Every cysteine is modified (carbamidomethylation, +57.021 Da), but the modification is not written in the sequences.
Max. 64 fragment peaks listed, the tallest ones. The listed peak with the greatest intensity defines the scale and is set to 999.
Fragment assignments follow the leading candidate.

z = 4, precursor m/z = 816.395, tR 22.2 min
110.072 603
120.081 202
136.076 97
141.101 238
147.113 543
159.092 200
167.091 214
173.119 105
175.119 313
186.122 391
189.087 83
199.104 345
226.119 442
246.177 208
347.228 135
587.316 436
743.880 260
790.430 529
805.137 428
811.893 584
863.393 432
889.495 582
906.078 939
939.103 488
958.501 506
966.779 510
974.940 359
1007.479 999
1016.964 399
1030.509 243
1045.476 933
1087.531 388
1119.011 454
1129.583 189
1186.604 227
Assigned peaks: y1 = 147.11 | y2 = 246.18 | y3 = 347.23 | y7 = 790.43 | y8 = 889.50 | y10 2+ = 587.32 | b2 = 186.12 | b8 = 1030.51 | b9 = 1129.58 | b11 2+ = 743.88 | b16 2+ = 1045.48 | b17 2+ = 1119.01 | b20 3+ = 863.39 | b21 3+ = 906.08 | b22 3+ = 939.10 | precursor-H2O 4+ = 811.89 | Imm-H = 110.07 | Imm-F = 120.08 | Imm-W = 159.09
Candidates, best first:
  GKWERPFEVK(glut)DTEEEDFHVDQVTTVK (highly likely)
Chemical formula: C145H216N36O50
Calculated monoisotopic mass: 3261.5466 Da
Intensity explained: 60%
Bonds covered: 14 of 25
Taxon: Homo sapiens
Precursor neutral mass: 3261.551 Da
Residues the ladder does not order: G1-K2, W3-E8, K10-D11, T12-D16

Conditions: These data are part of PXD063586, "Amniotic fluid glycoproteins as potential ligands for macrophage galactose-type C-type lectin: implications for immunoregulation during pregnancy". Organism: Homo sapiens. Recorded for this sample: material: amniotic fluid. The digestion used trypsin. Instrument used: Orbitrap Exploris 480.